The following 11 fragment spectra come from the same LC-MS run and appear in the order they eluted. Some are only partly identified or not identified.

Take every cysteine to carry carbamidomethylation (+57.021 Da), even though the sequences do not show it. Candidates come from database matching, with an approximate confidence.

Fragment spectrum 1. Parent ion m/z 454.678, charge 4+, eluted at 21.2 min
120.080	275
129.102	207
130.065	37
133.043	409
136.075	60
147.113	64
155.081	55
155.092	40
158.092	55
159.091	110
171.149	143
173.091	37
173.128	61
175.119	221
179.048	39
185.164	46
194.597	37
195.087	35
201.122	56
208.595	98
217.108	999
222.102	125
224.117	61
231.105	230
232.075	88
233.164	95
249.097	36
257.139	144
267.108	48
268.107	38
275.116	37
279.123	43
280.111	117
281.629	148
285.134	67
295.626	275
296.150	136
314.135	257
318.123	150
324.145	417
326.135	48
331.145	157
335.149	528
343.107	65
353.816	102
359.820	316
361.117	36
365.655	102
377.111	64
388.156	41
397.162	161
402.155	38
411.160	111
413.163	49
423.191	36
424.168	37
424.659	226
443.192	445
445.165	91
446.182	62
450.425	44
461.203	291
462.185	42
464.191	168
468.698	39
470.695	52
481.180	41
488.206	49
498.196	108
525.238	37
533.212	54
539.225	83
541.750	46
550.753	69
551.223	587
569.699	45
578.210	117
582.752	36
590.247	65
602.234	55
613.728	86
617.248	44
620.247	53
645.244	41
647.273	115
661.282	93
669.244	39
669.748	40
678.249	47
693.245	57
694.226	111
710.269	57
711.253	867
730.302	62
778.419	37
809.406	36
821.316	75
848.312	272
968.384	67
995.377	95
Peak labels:
120.080 → immonium F
133.043 → immonium C(cam)
158.092 → y1-NH3
159.091 → immonium W
175.119 → y1
222.102 → b3-H2O++
231.105 → b3++
232.075 → internal AC
257.139 → internal FH-CO
267.108 → y4-H2O++
285.134 → internal FH
295.626 → b4++
296.150 → a2
318.123 → y2-NH3
324.145 → b2
331.145 → b5++
335.149 → y2
343.107 → internal EAC-H2O
361.117 → internal EAC
377.111 → internal CSQ(deam)
402.155 → b6-H2O++
411.160 → b6++
424.659 → y6++
443.192 → b3-H2O
445.165 → internal CFH
446.182 → y3-H2O
450.425 → precursor-NH3++++
461.203 → b3
464.191 → y3
498.196 → y7++
533.212 → y4-H2O
551.223 → y4
569.699 → y8-NH3++
578.210 → y8++
590.247 → b4
613.728 → y9++
661.282 → b5
669.244 → y10-H2O++
669.748 → y10-H2O++ iso1
678.249 → y10++
693.245 → y5-H2O
694.226 → y5-NH3
711.253 → y5
821.316 → b6
848.312 → y6
968.384 → b7
995.377 → y7
Proposed sequence: HWHEACFHCSQ(deam)CR
Probability correct: 0.99
Molecular formula: C75H102N26O22S3; Organism: Homo sapiens; Precursor neutral mass: 1814.683 Da

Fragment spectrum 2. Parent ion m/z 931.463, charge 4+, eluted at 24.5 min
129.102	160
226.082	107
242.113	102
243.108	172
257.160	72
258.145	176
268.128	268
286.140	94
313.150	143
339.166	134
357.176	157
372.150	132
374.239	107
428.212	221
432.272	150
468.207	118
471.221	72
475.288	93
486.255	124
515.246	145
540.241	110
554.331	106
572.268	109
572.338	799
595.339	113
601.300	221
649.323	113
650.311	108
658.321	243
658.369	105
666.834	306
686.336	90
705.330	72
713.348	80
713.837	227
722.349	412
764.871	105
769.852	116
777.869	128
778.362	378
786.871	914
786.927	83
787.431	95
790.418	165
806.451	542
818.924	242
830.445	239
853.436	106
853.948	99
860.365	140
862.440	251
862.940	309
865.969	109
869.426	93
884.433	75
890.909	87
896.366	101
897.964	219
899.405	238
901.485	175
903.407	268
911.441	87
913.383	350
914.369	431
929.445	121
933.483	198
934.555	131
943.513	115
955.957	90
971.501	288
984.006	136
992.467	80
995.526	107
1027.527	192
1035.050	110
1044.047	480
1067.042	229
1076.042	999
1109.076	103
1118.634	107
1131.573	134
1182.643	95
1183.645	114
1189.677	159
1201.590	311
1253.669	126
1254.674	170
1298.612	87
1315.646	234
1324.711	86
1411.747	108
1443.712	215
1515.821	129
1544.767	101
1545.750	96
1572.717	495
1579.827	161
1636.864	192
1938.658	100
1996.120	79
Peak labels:
129.102 → y1-H2O
242.113 → internal SGP
243.108 → internal NQ
257.160 → y2-H2O
258.145 → b6+++
268.128 → internal PST-H2O
286.140 → internal PST
313.150 → internal ASGP
357.176 → internal PSTA
372.150 → internal ENQ
374.239 → y3
428.212 → internal PSTAA
432.272 → b3
475.288 → y4
486.255 → b8++
515.246 → internal PSTAAS
540.241 → internal PENQA
554.331 → y5-H2O
572.338 → y5
601.300 → b10++
649.323 → b11-H2O++
658.321 → b11++
658.369 → b5
713.348 → b12-H2O++
713.837 → b12-NH3++
722.349 → b12++
777.869 → b13-H2O++
778.362 → b13-NH3++
786.871 → b13++
786.927 → y16-CH4SO++
787.431 → y16-CH4SO++ iso1
790.418 → y15++
806.451 → y7
818.924 → y16++
830.445 → y17-CH4SO++
853.436 → y17-H2O++
862.440 → y17++
862.940 → y17++ iso1
865.969 → y18-CH4SO++
884.433 → y26+++
897.964 → y18++
901.485 → y19-CH4SO++
929.445 → b16++
933.483 → y19++
934.555 → y8
943.513 → a8
955.957 → b17-H2O++
971.501 → b8
984.006 → y20++
995.526 → y21-CH4SO++
1027.527 → y21++
1044.047 → y22-CH4SO++
1067.042 → y22-H2O++
1076.042 → y22++
1118.634 → y10-CH4SO
1131.573 → y23-H2O++
1182.643 → y10
1183.645 → y10 iso1
1189.677 → y11-CH4SO
1201.590 → b10
1253.669 → y11
1254.674 → y11 iso1
1298.612 → b11-NH3
1315.646 → b11
1324.711 → y12
1411.747 → y13
1443.712 → b12
1515.821 → y15-CH4SO
1572.717 → b13
1579.827 → y15
1636.864 → y16
Proposed sequence: KFRPENQATENQEPSTAASGPASAATM(ox)KPHPTVQK
Probability correct: 0.99
Molecular formula: C157H252N48O55S; Organism: Homo sapiens; Precursor neutral mass: 3721.823 Da

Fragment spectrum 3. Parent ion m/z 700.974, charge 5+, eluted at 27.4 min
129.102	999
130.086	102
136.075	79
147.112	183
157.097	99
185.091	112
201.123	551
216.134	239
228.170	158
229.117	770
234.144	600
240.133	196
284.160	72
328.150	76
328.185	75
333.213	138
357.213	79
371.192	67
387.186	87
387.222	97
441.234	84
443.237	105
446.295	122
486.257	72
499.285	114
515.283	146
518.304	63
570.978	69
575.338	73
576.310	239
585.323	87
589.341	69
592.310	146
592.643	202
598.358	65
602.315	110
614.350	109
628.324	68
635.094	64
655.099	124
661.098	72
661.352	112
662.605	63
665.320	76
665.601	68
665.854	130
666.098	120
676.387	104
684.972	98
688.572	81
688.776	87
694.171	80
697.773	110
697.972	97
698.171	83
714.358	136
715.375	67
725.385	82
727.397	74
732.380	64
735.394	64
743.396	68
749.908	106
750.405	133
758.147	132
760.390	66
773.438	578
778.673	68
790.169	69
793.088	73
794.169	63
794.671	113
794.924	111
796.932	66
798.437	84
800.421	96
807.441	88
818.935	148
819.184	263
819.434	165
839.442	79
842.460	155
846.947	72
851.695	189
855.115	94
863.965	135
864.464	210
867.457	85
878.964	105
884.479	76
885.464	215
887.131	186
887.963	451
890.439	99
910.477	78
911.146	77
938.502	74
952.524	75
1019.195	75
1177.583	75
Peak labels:
129.102 → y1-H2O
130.086 → y1-NH3
147.112 → y1
157.097 → internal PS-CO
185.091 → internal PS
201.123 → a2
216.134 → y2-H2O
228.170 → internal VK
229.117 → b2
234.144 → y2
284.160 → b5-H2O++
328.150 → internal PTE
328.185 → b3
333.213 → y3
357.213 → internal EVK
371.192 → internal PSVS
387.186 → internal KEE
387.222 → y7++
441.234 → internal PTEL
446.295 → y4
486.257 → internal EVKE
499.285 → internal PSVSK
515.283 → internal KEEK
575.338 → y5
576.310 → b15+++
585.323 → b5
592.310 → y16+++
592.643 → y16+++ iso1
598.358 → internal PSVSKV
628.324 → internal PSVSKE
676.387 → y6
714.358 → b6
735.394 → b13++
773.438 → y7
807.441 → y15-CH4SO++
839.442 → y15++
842.460 → b7
863.965 → b15++
864.464 → b15++ iso1
867.457 → b23+++
878.964 → y16-H2O++
887.131 → y24+++
887.963 → y16++
1019.195 → b27+++
1177.583 → y10
Proposed sequence: VEVKEEKPSVSKEEKPSVSKVEM(ox)QPTELVSK
Probability correct: 0.99
Molecular formula: C151H258N38O54S; Organism: Homo sapiens; Precursor neutral mass: 3499.834 Da

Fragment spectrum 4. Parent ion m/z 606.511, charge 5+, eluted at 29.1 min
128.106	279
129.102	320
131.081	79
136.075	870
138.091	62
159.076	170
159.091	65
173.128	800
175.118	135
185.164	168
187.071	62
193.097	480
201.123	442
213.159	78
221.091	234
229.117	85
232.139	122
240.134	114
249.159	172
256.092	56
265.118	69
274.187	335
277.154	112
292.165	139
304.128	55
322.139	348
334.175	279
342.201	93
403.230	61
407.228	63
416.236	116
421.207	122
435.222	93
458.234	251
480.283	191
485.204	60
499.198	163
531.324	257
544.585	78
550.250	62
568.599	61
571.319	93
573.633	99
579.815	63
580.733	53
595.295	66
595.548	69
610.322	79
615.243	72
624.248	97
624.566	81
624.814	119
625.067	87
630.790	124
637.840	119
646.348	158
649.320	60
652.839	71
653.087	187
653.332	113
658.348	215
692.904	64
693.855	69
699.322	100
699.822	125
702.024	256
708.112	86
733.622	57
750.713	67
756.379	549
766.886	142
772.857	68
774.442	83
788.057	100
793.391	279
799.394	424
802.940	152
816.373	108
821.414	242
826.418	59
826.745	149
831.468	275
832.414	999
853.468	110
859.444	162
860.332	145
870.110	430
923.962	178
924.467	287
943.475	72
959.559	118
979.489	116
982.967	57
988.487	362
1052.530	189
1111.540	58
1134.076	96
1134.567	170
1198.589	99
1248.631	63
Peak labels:
131.081 → internal TG-CO
136.075 → immonium Y
159.076 → internal TG
159.091 → immonium W
173.128 → a2
175.118 → y1
185.164 → internal IV-CO
187.071 → internal EG
193.097 → internal GY-CO
201.123 → b2
213.159 → internal IV
221.091 → internal GY
229.117 → internal VE
240.134 → b3-H2O
249.159 → internal YI-CO
274.187 → y2
277.154 → internal YI
292.165 → internal YK
304.128 → internal TGY-H2O
322.139 → internal TGY
334.175 → internal GYI
342.201 → internal IVE
403.230 → y3
407.228 → y7-H2O++
416.236 → y7++
421.207 → b4
435.222 → internal TGYI
480.283 → y8++
531.324 → y4
550.250 → internal EYKE
637.840 → y10++
646.348 → y5
693.855 → y11-NH3++
702.024 → y17+++
756.379 → y18+++
766.886 → y12++
774.442 → y6
799.394 → y19+++
831.468 → y7
832.414 → y20+++
859.444 → y14++
870.110 → y21+++
923.962 → y15++
924.467 → y22+++
943.475 → y23+++
959.559 → y8
979.489 → y16-H2O++
988.487 → y16++
1052.530 → y17++
1198.589 → y19++
Proposed sequence: VTGYIVEYKEEGKEEWEKGKDKEVR
Probability correct: 0.99
Molecular formula: C135H210N34O45; Organism: Homo sapiens; Precursor neutral mass: 3027.519 Da

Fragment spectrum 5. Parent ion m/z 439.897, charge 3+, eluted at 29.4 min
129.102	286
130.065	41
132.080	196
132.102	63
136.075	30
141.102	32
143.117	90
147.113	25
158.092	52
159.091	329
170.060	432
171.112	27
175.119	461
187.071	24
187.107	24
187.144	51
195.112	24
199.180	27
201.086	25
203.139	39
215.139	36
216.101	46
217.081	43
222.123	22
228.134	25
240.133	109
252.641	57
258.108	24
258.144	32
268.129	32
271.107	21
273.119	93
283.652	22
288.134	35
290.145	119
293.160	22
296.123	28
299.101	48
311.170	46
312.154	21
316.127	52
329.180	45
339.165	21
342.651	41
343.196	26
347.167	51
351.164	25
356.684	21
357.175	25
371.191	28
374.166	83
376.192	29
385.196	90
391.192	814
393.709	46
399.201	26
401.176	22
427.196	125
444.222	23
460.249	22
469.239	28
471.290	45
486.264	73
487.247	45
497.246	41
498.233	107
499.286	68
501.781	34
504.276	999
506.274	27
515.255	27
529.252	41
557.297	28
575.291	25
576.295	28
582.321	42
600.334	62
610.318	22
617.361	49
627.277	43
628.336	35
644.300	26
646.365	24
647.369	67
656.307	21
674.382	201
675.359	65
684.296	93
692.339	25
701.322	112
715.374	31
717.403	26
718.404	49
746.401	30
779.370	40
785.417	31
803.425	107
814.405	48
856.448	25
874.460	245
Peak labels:
143.117 → internal GI-CO
158.092 → y1-NH3
159.091 → immonium W
171.112 → internal GI
175.119 → y1
187.071 → internal EG
187.144 → internal LT-CO
201.086 → internal AE
215.139 → internal LT
217.081 → internal TD
240.133 → internal EK-H2O
252.641 → y4++
258.108 → internal AEG
258.144 → internal EK
273.119 → y2-NH3
288.134 → a2
290.145 → y2
316.127 → b2
329.180 → y6-NH3++
342.651 → b6-NH3++
351.164 → b6++
371.191 → internal AEGI
374.166 → y3-NH3
391.192 → y3
427.196 → b3-NH3
444.222 → b3
486.264 → y4-H2O
487.247 → y4-NH3
497.246 → b4-H2O
498.233 → b4-NH3
501.781 → y9++
504.276 → y4
515.255 → b4
557.297 → y10-H2O++
600.334 → y5-NH3
617.361 → y5
627.277 → b5-NH3
644.300 → b5
674.382 → y6
684.296 → b6-NH3
701.322 → b6
785.417 → y7-H2O
803.425 → y7
814.405 → b7
856.448 → y8-H2O
874.460 → y8
Proposed sequence: WEKAEGILTDR
Probability correct: 0.99
Molecular formula: C58H92N16O19; Organism: Homo sapiens; Precursor neutral mass: 1316.669 Da

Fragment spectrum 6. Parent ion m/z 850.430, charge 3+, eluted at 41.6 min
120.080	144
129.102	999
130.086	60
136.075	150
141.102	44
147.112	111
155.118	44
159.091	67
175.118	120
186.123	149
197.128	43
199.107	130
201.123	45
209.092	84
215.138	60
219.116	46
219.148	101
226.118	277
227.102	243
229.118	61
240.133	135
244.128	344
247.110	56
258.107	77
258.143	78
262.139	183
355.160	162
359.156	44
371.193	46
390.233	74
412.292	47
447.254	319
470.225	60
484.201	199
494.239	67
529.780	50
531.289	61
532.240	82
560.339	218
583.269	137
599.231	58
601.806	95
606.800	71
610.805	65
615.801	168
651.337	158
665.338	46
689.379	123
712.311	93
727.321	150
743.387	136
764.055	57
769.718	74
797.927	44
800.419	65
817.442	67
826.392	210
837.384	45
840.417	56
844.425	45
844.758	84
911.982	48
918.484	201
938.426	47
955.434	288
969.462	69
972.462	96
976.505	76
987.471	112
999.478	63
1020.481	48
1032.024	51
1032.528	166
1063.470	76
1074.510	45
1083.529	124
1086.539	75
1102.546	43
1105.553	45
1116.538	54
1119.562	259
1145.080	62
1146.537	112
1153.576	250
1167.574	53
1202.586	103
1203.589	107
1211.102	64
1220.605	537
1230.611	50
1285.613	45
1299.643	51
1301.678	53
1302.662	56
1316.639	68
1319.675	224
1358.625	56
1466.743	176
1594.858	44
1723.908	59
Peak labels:
120.080 → immonium F
129.102 → y1-H2O
130.086 → y1-NH3
147.112 → y1
186.123 → internal GK
201.123 → internal VT
226.118 → b2-H2O
227.102 → b2-NH3
229.118 → internal EV
240.133 → internal EK-H2O
244.128 → b2
258.107 → internal EQ
258.143 → internal EK
262.139 → y2
355.160 → b6-H2O++
359.156 → internal TQE
371.193 → internal QEL
390.233 → y3
447.254 → y4
470.225 → b4
484.201 → internal PEQE
560.339 → y5
583.269 → internal PEQEV
601.806 → y11-H2O++
606.800 → b10-H2O++
610.805 → y11++
615.801 → b10++
651.337 → y12-H2O++
665.338 → b11++
689.379 → y6
712.311 → internal PEQEVE
727.321 → b6
797.927 → y14++
800.419 → y7-NH3
817.442 → y7
826.392 → b7
844.425 → precursor-H2O+++
844.758 → precursor-NH3+++
911.982 → y16++
918.484 → y8
955.434 → b8
976.505 → y17++
1032.024 → y18-NH3++
1032.528 → y9
1083.529 → b9
1102.546 → y10-NH3
1119.562 → y10
1145.080 → y20-NH3++
1153.576 → y20++
1202.586 → y11-H2O
1203.589 → y11-NH3
1211.102 → y21++
1220.605 → y11
1230.611 → b10
1301.678 → y12-H2O
1302.662 → y12-NH3
1319.675 → y12
1466.743 → y13
1594.858 → y14
Proposed sequence: KDPEQEVEKFVTSNTQELGKDK
Probability correct: 0.99
Molecular formula: C109H177N29O41; Organism: Homo sapiens; Precursor neutral mass: 2548.268 Da

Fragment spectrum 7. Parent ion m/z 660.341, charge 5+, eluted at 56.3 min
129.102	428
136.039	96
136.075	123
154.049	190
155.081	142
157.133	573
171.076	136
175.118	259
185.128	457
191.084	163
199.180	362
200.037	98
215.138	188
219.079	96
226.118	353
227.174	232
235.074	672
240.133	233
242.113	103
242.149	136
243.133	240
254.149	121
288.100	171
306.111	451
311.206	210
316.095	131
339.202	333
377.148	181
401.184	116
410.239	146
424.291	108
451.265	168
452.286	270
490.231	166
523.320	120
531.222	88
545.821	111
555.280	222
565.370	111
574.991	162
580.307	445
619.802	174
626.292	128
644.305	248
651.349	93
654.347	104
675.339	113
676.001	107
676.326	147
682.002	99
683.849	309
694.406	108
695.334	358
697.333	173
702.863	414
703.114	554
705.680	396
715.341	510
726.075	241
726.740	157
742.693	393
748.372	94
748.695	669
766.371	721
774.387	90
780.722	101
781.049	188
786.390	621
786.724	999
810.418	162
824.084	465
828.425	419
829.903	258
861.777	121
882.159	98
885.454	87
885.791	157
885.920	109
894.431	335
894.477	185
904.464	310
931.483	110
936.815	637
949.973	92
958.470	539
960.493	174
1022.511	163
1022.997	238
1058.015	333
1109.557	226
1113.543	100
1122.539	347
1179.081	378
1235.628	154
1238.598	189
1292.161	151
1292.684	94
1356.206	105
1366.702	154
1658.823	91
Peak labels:
136.075 → immonium Y
155.081 → internal PG
157.133 → a2
175.118 → y1
185.128 → b2
191.084 → internal M(ox)A-CO
199.180 → internal LL-CO
215.138 → internal LE-CO
219.079 → internal M(ox)A
226.118 → internal APG
227.174 → internal LL
235.074 → internal SM(ox)
242.149 → internal GAL
243.133 → internal LE
254.149 → b3-H2O
288.100 → internal ASM(ox)-H2O
306.111 → internal ASM(ox)
339.202 → internal PGAL
377.148 → internal ASM(ox)A
401.184 → b4-H2O
451.265 → y3
452.286 → internal PGALL
490.231 → b5
555.280 → y9++
565.370 → internal PGALLL
580.307 → y4
619.802 → y10++
626.292 → b7-H2O
644.305 → b7
675.339 → y11-NH3++
682.002 → y16+++
683.849 → y11++
695.334 → y5
697.333 → b8-H2O
705.680 → y17+++
715.341 → b8
748.372 → y12++
748.695 → y18+++
766.371 → y6
786.390 → y19+++
786.724 → y19+++ iso1
810.418 → b9-H2O
824.084 → y20+++
828.425 → b9
829.903 → y13++
861.777 → y21+++
885.454 → y22+++
885.791 → y22+++ iso1
894.431 → y14++
904.464 → y23+++
936.815 → y24+++
958.470 → y15++
960.493 → y25+++
1058.015 → y17++
1109.557 → y9
1113.543 → y18-H2O++
1122.539 → y18++
1179.081 → y19++
1235.628 → y20++
1238.598 → y10
1292.161 → y21++
1366.702 → y11
Proposed sequence: IASM(ox)APGALLLEAQKEYEKESQKADEYLR
Probability correct: 0.99
Molecular formula: C144H233N37O49S; Organism: Homo sapiens; Precursor neutral mass: 3296.669 Da

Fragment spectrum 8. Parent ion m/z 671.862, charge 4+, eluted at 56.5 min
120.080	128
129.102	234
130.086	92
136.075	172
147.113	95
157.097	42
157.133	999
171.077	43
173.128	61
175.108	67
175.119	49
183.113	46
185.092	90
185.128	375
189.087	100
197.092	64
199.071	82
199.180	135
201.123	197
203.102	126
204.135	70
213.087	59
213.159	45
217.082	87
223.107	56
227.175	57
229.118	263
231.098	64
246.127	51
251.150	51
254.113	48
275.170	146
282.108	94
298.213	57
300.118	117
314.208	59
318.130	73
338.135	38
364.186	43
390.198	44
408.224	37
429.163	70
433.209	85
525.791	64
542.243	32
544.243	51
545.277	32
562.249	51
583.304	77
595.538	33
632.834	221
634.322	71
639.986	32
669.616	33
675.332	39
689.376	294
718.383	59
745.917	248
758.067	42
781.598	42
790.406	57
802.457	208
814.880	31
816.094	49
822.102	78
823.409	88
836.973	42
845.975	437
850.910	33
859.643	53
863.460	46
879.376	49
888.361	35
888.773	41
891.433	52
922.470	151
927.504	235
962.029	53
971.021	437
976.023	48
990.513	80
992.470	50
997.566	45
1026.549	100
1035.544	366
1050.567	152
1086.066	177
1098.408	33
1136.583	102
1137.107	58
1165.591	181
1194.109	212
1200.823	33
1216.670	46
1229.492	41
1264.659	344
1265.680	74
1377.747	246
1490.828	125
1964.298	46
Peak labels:
129.102 → y1-H2O
130.086 → y1-NH3
136.075 → immonium Y
147.113 → y1
157.133 → a2
173.128 → internal SL-CO
175.108 → internal TT-CO
183.113 → internal SL-H2O
185.092 → internal TT-H2O
185.128 → b2
189.087 → internal DT-CO
199.071 → internal DT-H2O
199.180 → internal II-CO
201.123 → internal SL
203.102 → internal TT
204.135 → y2
213.087 → internal TE-H2O
213.159 → internal IV
217.082 → internal DT
227.175 → internal II
229.118 → internal ID
231.098 → internal TE
275.170 → y3
298.213 → b3
300.118 → internal DTT-H2O
314.208 → internal SLL
318.130 → internal DTT
338.135 → internal SYS
364.186 → internal YSL
390.198 → y4
525.791 → y9++
583.304 → y10++
632.834 → y11++
689.376 → y12++
745.917 → y13++
758.067 → y20+++
802.457 → y14++
823.409 → y7
836.973 → y15-H2O++
845.975 → y15++
922.470 → y8
927.504 → y16++
971.021 → y17++
1026.549 → y18-H2O++
1035.544 → y18++
1050.567 → y9
1086.066 → y19++
1136.583 → y20++
1165.591 → y10
1194.109 → y21++
1264.659 → y11
1377.747 → y12
1490.828 → y13
Proposed sequence: AIIDTTESYSLLIVDKVNRYDAGK
Probability correct: 0.99
Molecular formula: C119H194N30O40; Organism: Homo sapiens; Precursor neutral mass: 2683.419 Da

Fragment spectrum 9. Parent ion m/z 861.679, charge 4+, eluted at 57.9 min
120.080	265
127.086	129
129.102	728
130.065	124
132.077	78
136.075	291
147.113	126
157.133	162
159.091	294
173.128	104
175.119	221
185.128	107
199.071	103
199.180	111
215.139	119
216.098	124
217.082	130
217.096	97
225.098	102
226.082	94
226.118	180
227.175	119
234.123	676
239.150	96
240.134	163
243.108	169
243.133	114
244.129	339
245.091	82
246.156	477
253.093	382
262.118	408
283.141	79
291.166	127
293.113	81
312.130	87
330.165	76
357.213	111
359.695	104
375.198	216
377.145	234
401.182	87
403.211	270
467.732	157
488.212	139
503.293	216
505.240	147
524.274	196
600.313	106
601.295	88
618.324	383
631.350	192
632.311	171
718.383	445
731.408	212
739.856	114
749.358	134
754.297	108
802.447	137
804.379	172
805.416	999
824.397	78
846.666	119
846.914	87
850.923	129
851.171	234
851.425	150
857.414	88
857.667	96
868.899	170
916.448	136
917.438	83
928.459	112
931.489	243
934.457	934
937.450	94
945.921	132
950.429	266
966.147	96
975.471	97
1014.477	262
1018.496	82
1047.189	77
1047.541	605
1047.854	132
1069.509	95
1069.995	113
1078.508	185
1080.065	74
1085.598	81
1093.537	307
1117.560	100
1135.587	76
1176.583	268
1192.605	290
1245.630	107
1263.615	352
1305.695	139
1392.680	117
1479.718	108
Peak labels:
120.080 → immonium F
136.075 → immonium Y
157.133 → internal LA-CO
159.091 → immonium W
175.119 → y1
185.128 → internal LA
199.071 → internal ES-H2O
199.180 → internal IL-CO
215.139 → internal EL-CO
216.098 → internal SQ
217.082 → internal ES
227.175 → internal IL
234.123 → a2
240.134 → y6+++
243.133 → internal EL
244.129 → internal DK
245.091 → b2-NH3
246.156 → y2
262.118 → b2
293.113 → internal YE
330.165 → internal SEL
357.213 → internal DKI
359.695 → y6++
375.198 → y3
377.145 → b3
403.211 → y7++
467.732 → y8++
488.212 → b4-NH3
503.293 → y4
505.240 → b4
524.274 → y9++
600.313 → b5-H2O
601.295 → b5-NH3
618.324 → b5
631.350 → y5
632.311 → y11++
718.383 → y6
731.408 → b6
739.856 → y13++
802.447 → b7
804.379 → y14++
805.416 → y7
857.414 → precursor-NH3++++
857.667 → precursor-NH3++++ iso1
868.899 → y15++
916.448 → y8-H2O
917.438 → y8-NH3
931.489 → b8
934.457 → y8
950.429 → y16++
1014.477 → y17++
1018.496 → b16-NH3++
1047.541 → y9
1069.509 → y18-H2O++
1069.995 → y18-NH3++
1078.508 → y18++
1117.560 → b9
1176.583 → y10
1263.615 → y11
Proposed sequence: NFDKILAEWK(carb)QKYEESQSELESSQKEAR
Probability correct: 0.98
Molecular formula: C149H231N41O53; Precursor neutral mass: 3442.687 Da
Probably mixed in: DHGESLDKASIESTSSYTLLIVGNVNRFDSGK, 4+, precursor 860.68. Ions: y1 147.113, b2 253.093, y3 291.166, b7 754.297, y10 1093.537, y11 1192.605, y12 1305.695

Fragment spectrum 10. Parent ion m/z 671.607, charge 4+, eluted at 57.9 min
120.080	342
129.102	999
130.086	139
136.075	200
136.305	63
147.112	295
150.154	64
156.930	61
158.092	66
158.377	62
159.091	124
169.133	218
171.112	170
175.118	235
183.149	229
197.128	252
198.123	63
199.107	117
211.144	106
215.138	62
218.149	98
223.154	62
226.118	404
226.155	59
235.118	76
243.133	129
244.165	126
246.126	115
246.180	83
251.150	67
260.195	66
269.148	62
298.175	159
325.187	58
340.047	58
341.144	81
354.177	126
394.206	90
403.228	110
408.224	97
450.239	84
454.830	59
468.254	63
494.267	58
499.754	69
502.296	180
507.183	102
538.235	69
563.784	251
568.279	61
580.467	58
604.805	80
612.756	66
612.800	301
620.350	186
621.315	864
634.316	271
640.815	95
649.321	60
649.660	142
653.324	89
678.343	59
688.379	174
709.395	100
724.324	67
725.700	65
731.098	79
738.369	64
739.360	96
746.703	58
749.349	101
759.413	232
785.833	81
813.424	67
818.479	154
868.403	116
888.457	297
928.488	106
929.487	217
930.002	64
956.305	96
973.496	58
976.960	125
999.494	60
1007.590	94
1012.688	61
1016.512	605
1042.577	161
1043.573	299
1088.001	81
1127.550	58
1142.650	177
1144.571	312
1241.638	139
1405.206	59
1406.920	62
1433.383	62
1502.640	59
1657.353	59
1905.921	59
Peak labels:
120.080 → immonium F
158.092 → y1-NH3
159.091 → immonium W
175.118 → y1
325.187 → internal VPQ
354.177 → internal PQQ
403.228 → y3
499.754 → y8-H2O++
502.296 → y4
563.784 → y9-H2O++
612.800 → y10-NH3++
621.315 → y10++
688.379 → y5
759.413 → y6
888.457 → y7
999.494 → y8-NH3
1016.512 → y8
1127.550 → y9-NH3
1144.571 → y9
Proposed sequence: ASSGLPRN(deam)TVVLFVPQQEAWVVER
Probability correct: 0.75
Runners-up: ASSGLPRNTVVLFVPQQEAWVVER at M+1 (0.15)
A deamidated peptide is hard to tell from a heavier isotope of the unmodified one.
Organism: Homo sapiens; Precursor neutral mass: 2682.399 Da

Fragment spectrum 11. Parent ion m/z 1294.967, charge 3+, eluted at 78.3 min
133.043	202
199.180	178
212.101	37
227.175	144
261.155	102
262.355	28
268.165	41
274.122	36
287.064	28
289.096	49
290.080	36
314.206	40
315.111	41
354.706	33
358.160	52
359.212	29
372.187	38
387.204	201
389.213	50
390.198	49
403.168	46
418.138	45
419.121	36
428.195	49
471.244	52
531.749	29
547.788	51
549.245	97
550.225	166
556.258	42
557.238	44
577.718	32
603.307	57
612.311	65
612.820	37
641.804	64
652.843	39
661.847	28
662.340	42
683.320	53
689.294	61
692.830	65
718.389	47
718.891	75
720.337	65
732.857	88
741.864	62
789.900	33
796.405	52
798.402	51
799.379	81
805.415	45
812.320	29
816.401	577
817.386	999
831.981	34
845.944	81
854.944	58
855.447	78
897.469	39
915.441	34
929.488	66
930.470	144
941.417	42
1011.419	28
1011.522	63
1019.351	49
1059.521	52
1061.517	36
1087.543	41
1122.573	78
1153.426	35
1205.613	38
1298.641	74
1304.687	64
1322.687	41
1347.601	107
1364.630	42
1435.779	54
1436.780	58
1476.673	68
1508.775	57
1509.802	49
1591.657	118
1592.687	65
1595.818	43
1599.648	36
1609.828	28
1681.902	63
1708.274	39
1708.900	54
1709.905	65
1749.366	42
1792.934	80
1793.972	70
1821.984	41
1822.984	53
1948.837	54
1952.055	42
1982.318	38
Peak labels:
133.043 → immonium C(cam)
199.180 → a2
227.175 → b2
261.155 → y3
268.165 → internal LPG
274.122 → internal LC
289.096 → internal CQ
290.080 → internal EC
314.206 → internal ITV
315.111 → internal CPG
358.160 → internal LED
359.212 → a3
372.187 → y4-H2O
387.204 → b3
390.198 → y4
403.168 → internal LCQ(deam)
418.138 → internal ECQ
428.195 → internal LCPG
471.244 → internal ILED
550.225 → y5
557.238 → internal PGLCQ(deam)
720.337 → y7
796.405 → b15-H2O++
805.415 → b15++
817.386 → y8
845.944 → b16-H2O++
854.944 → b16++
855.447 → b16++ iso1
930.470 → y9
1059.521 → y10
1087.543 → b10
1298.641 → b12
1347.601 → y12
1476.673 → y13
1508.775 → b14
1591.657 → y14
1609.828 → b15
1708.900 → b16
1709.905 → b16 iso1
1793.972 → a17
1821.984 → b17
1822.984 → b17 iso1
1948.837 → y17
Proposed sequence: ILCPGGEGFRPNPITVILEDIDECQELPGLCQ(deam)GGK
Probability correct: 0.98
Molecular formula: C167H268N44O56S3; Organism: Homo sapiens; Precursor neutral mass: 3881.879 Da

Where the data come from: Biological source: Homo sapiens. The sample: clinical group: histologically normal; time: fetal; material: heart; extract: basic reversed-phase peptide fractionation; method: basic reversed-phase fractionation, LTQ Orbitrap Elite; fraction: 26. Protease for the digest: trypsin. Fragmented by HCD.